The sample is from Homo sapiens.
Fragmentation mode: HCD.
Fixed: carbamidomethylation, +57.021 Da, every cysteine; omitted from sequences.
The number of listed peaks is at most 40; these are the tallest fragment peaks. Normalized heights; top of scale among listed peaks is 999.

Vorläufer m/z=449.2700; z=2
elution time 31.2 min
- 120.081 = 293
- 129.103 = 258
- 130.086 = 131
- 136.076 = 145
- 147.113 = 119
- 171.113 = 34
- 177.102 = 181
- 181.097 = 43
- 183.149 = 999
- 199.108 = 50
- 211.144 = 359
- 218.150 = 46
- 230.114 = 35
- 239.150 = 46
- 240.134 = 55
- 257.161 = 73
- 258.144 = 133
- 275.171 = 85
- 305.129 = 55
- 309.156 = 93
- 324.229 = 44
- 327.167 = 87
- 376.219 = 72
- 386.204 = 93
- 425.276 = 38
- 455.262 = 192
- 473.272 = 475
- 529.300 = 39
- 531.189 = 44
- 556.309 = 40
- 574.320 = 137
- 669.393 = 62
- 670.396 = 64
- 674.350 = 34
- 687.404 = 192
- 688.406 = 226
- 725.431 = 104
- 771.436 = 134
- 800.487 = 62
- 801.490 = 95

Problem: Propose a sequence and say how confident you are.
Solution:
  PIITPTQK - 90%

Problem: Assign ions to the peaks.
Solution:
129.103: y1-H2O
130.086: y1-NH3
147.113: y1
171.113: internal TP-CO
181.097: internal TP-H2O
183.149: a2
199.108: internal TP
211.144: b2
230.114: internal TQ
257.161: y2-H2O
258.144: y2-NH3
275.171: y2
309.156: internal PTQ-H2O
324.229: b3
327.167: internal PTQ
376.219: y3
425.276: b4
455.262: y4-H2O
473.272: y4
556.309: y5-H2O
574.320: y5
669.393: y6-H2O
687.404: y6
800.487: y7

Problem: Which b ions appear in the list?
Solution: b2, b3 and b4.

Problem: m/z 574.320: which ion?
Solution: m/z: 574.320 | Ion: y5 | Description: the last 5 residues (TPTQK), charge 1+

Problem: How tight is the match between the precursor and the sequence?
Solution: m/z (calc) = 449.2738; error = -8.5 ppm.

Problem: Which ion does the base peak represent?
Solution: The peak at m/z 183.149 comes from a2, that is, the first 2 residues (PI), charge 1+, minus CO.